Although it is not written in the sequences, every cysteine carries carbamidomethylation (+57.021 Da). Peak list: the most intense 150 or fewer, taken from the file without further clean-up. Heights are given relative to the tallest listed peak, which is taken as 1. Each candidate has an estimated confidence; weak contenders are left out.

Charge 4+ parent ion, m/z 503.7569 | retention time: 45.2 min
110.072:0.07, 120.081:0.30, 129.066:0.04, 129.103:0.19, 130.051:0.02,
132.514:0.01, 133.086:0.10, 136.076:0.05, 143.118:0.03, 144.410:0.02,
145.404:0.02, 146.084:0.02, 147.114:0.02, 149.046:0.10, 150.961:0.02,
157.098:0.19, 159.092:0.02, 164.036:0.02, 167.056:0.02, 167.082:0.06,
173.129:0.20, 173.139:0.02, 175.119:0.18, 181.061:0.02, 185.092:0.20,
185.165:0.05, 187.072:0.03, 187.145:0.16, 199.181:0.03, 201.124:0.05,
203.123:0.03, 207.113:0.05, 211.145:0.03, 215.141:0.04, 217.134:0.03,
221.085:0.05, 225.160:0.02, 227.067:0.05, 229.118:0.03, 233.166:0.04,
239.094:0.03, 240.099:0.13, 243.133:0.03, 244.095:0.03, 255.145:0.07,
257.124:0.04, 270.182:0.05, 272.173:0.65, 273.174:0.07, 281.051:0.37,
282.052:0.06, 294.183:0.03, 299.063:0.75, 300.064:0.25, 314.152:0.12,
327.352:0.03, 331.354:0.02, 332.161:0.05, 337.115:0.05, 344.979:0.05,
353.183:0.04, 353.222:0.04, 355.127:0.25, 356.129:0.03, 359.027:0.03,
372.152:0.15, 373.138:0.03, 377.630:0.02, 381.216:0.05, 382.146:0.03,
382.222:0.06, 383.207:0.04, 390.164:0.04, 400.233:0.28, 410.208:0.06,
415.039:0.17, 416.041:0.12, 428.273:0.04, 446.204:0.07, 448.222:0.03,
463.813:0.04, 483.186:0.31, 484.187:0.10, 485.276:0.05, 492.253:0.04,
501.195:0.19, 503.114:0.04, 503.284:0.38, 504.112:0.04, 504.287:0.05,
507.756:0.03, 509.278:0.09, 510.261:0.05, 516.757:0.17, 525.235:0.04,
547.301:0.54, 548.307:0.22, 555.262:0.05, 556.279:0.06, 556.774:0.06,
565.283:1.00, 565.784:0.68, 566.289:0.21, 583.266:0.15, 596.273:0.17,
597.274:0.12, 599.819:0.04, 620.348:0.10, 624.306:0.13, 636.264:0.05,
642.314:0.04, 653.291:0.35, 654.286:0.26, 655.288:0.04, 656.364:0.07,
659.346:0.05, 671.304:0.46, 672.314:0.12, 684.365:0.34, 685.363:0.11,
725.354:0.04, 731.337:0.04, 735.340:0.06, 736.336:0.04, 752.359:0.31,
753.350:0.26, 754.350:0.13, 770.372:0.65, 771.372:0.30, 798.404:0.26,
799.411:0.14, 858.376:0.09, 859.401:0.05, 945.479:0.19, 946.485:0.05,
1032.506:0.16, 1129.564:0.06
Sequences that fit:
#1 EDQQLGVIPSFNHFQPR: 99%
Modified residues: none; Elemental formula: C90H134N26O27; Monoisotopic mass: 2010.9912 Da; Protein's organism: Homo sapiens; Precursor neutral mass: 2010.998 Da; Order not fixed by the main ion series: E1-Q3, L5-G6
Ion assignments: 110.072 [imm. H], 120.081 [imm. F], 129.103 [int(GV-CO)], 157.098 [int(GV)], 167.082 [int(PS-H2O)], 175.119 [y(1)], 185.092 [int(PS)], 211.145 [int(IP)], 227.067 [b(2)-H2O], 244.095 [int(DQ)], 255.145 [y(2)-NH3], 257.124 [int(QQ)], 270.182 [int(LGV)], 272.173 [y(2)], 273.174 [y(2) isotope], 314.152 [int(PSF-H2O)], 332.161 [int(PSF)], 355.127 [b(3)-H2O], 356.129 [b(3)-H2O isotope], 372.152 [int(DQQ)], 373.138 [b(3)], 382.222 [y(3)-H2O], 383.207 [y(3)-NH3], 400.233 [y(3)], 446.204 [int(PSFN)], 483.186 [b(4)-H2O], 484.187 [b(4)-H2O isotope], 501.195 [b(4)], 507.756 [y(8)-H2O++], 516.757 [y(8)++], 547.301 [y(4)], 548.307 [y(4) isotope], 556.279 [y(9)-H2O++], 556.774 [y(9)-NH3++], 565.283 [y(9)++], 565.784 [y(9)++ isotope], 566.289 [y(9)++ 2nd isotope], 583.266 [int(PSFNH)], 596.273 [b(5)-H2O], 597.274 [b(5)-H2O isotope], 653.291 [b(6)-H2O], 671.304 [b(6)], 684.365 [y(5)], 685.363 [y(5) isotope], 752.359 [b(7)-H2O], 753.350 [b(7)-NH3], 754.350 [b(7)-NH3 isotope], 770.372 [b(7)], 771.372 [b(7) isotope], 798.404 [y(6)], 799.411 [y(6) isotope], 945.479 [y(7)], 946.485 [y(7) isotope], 1032.506 [y(8)], 1129.564 [y(9)]

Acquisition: Biological source: Homo sapiens. Protein digestion was performed with trypsin. Fragmented using HCD.